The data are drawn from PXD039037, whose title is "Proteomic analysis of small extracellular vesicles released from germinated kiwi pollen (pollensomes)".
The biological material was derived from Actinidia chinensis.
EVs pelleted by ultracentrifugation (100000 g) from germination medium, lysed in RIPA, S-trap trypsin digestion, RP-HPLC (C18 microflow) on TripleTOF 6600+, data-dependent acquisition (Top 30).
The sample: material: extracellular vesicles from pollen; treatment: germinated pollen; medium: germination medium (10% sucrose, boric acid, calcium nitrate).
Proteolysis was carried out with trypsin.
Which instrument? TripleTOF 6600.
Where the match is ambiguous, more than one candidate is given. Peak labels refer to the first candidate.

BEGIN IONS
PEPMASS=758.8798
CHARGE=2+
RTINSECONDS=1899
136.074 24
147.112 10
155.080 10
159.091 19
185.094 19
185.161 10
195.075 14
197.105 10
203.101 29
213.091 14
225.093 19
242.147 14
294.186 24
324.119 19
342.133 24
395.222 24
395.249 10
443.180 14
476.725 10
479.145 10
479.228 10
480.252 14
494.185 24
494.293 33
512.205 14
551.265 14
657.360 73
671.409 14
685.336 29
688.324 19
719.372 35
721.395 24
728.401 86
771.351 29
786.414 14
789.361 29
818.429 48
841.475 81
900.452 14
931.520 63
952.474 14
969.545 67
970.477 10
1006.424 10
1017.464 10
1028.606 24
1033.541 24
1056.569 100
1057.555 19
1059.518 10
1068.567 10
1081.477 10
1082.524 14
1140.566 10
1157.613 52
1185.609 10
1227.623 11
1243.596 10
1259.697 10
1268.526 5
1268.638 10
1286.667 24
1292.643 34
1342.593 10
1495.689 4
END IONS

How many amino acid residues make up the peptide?
A total of 13 residues.

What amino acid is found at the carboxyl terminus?
Lysine [K].

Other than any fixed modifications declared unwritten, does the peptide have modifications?
No, none to report.

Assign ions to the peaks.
{"147.112": "y(1) +K", "294.186": "y(2) +F", "395.222": "y(3) +T", "494.293": "y(4) +V", "657.360": "y(5) +Y", "728.401": "y(6) +A", "841.475": "y(7) +L", "969.545": "y(8) +Q", "1056.569": "y(9) +S", "1157.613": "y(10) +T", "1286.667": "y(11) +E", "789.361": "b(7)", "1268.638": "y(11)-18", "213.091": "b(2)-18", "342.133": "b(3)-18", "443.180": "b(4)-18", "771.351": "b(7)-18", "1006.424": "b(9)-17", "203.101": "a(2)", "242.147": "internal QL", "136.074": "immonium Y"}

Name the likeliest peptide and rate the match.
* ETETSQLAYVTFK (99%)

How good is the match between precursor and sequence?
The theoretical value, m/z 758.8801, yields a relative error of -0.4 ppm.